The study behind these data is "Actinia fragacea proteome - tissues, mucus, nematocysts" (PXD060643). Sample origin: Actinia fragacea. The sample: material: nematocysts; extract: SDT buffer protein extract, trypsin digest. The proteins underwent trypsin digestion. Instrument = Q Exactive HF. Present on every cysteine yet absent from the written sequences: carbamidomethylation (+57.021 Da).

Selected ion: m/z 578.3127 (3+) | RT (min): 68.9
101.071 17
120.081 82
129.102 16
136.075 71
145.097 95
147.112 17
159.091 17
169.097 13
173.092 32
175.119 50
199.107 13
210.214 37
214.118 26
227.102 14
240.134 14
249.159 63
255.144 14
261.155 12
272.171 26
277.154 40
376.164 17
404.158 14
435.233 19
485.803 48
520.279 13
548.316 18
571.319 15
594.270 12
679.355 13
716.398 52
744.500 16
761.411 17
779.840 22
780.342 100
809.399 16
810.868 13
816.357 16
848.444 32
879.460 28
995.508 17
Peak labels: 175.12 [y1 +R]; 761.41 [y7]; 848.44 [y8 +S]; 995.51 [y9 +F]; 214.12 [b3 +GGV]; 120.08 [F immonium]
Leading candidate: GGVLTPAAAFSGTSLIDR
Confidence in the match: 90%
Modifications: none; Molecular formula: C76H125N21O25; Theoretical neutral mass: 1731.9155 Da; Mass error: +0.4 ppm; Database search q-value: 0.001; Protein match: Saccharopine dehydrogenase-like oxidoreductase (LOC116292468, A0A6P8HSK2); Precursor neutral mass: 1731.916 Da